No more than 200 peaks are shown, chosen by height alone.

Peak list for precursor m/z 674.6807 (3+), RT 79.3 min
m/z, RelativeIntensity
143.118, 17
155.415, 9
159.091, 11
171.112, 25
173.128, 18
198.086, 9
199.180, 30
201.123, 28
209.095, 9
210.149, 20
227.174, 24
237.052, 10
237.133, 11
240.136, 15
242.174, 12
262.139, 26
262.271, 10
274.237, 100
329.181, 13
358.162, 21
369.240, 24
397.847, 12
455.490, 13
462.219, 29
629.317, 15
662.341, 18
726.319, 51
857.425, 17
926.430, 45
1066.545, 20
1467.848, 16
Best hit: ILADSEIDVYLQSIAEKD
Confidence: 0.90
Alternatives: -
Mods: none | Molecular formula: C89H144N20O33 | Monoisotopic mass: 2021.0205 Da | Precursor error: -0.1 ppm | Explained intensity: 32% | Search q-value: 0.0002 | Organism: Elysia crispata | Observed mass: 2021.020 Da
Annotated peaks: a2 = 199.180 | b2 = 227.174 | y2 = 262.139 | LQS internal = 329.181 | EID internal = 358.162 | y4 = 462.219 | b6 = 629.317 | y6 = 662.341 | b8 = 857.425 | y9 = 1066.545

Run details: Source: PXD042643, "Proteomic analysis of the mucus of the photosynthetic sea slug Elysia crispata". Species: Elysia crispata. Mucus extracted in Tris/urea/SDS buffer, reduced, alkylated, acetone-precipitated; SDS-PAGE, in-gel trypsin digestion; nanoLC (EASY-Spray C18, 120 min gradient) on Q Exactive Orbitrap MS/MS. The sample: material: mucus; time: adult. Protein digestion was performed with trypsin. The measurements used Q Exactive as the mass spectrometer and HCD for fragmentation.